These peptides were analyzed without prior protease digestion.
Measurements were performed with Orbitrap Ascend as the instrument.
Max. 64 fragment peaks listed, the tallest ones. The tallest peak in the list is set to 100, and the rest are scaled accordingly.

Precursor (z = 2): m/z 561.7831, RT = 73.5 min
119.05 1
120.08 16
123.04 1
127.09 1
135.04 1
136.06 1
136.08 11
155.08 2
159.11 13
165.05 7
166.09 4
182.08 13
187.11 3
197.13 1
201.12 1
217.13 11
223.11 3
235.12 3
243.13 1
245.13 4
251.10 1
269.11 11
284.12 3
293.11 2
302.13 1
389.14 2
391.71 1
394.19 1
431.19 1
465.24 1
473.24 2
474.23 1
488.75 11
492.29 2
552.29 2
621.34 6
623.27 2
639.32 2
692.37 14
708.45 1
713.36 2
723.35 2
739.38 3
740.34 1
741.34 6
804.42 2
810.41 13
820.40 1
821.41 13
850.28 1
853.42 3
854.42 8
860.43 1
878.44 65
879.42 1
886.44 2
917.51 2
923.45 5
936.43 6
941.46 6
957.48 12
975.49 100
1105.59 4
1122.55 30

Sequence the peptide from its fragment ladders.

Precursor neutral mass is 1121.552 Da (m/z 561.7831, charge state 2+).

y ions read from the C-terminal end; the starting point is water plus a proton (19.018):
y1 166.09: +147.07 = F
y 492.29: +326.20 = an open gap
y 621.34: +129.05 = E
y 692.37: +71.03 = A
y 878.44: +186.07 = possibly W, or A + D, or E + G (order not shown)
y 975.49: +97.05 = P
End of the y ladder to MH+: 147.07 = F

b ladder (N-terminus first), start = proton (1.007):
b2 245.13: +244.12 = possibly F + P, or L/I + M (order not shown)
b 431.19: +186.06 = possibly W, or A + D, or E + G (order not shown)
b 886.44: +455.25 = an open gap
b 957.48: +71.04 = A
Last b -> MH+ - H2O (whole peptide): 147.07 = F

Between the cleavages of b 886.44 and y 492.29, by the precursor mass: 255.16 = possibly R + V (order not shown)

These steps get as far as FP<gap 186.06>AE<gap 255.16>AF, leaving the gaps open.

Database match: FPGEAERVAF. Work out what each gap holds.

- GE: calculated 186.064, observed 186.06
- RV: calculated 255.170, observed 255.16
Calculated mass 1121.551 Da; observed 1121.552 Da.

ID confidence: 0.99
Labelled peaks: immonium F 120.08; internal PG-CO 127.09; internal PG 155.08; y1 166.09; a2 217.13; b2 245.13; internal PGE 284.12; b7²⁺ 394.19; b4 431.19; y4 492.29; y5 621.34; y6 692.37; y8-H2O 860.43; y8 878.44; b8 886.44; b9 957.48; y9 975.49
Probably mixed in: SVDPHGFISY (2+), giving y1 182.08; b2 187.11; y2 269.11; b3 302.13; y6 723.35; b7 740.34; y7 820.40; b8 853.42